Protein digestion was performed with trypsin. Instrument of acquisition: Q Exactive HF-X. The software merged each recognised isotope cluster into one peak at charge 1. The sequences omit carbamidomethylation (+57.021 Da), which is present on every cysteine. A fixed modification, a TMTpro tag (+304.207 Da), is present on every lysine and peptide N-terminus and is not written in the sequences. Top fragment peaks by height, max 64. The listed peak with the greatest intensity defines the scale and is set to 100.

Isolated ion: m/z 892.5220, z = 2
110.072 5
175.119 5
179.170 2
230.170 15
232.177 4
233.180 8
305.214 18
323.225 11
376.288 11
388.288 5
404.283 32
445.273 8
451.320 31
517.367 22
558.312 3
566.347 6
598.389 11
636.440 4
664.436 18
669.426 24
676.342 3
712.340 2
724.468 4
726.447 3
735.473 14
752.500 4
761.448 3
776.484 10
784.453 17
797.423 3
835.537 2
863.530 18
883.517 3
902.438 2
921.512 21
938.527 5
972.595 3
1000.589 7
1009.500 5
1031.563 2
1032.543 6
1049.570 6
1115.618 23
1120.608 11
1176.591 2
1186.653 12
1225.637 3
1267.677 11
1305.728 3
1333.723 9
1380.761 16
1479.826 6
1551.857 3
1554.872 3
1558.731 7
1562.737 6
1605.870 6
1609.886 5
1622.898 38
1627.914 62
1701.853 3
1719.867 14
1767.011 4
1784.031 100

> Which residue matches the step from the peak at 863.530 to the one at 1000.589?
The difference is 137.059, which corresponds to histidine (H), residue mass 137.059.

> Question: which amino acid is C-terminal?
That is lysine (K).

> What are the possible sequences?
1) VLFAQHDAFK: 99%

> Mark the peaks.
imm. H at 110.072, whole tag at 305.214, a1 at 376.288, b1 at 404.283, y1 at 451.320, b2 at 517.367, b7²⁺ at 558.312, y2 at 598.389, a3 at 636.440, b3 at 664.436, y3 at 669.426, b4 at 735.473, y4 at 784.453, a5 at 835.537, b5 at 863.530, p-H2O²⁺ at 883.517, y5 at 921.512, a6 at 972.595, b6 at 1000.589, y6-H2O at 1031.563, y6-NH3 at 1032.543, y6 at 1049.570, b7 at 1115.618, y7 at 1120.608, b8 at 1186.653, y8 at 1267.677, a9 at 1305.728, b9 at 1333.723, y9 at 1380.761, p at 1784.031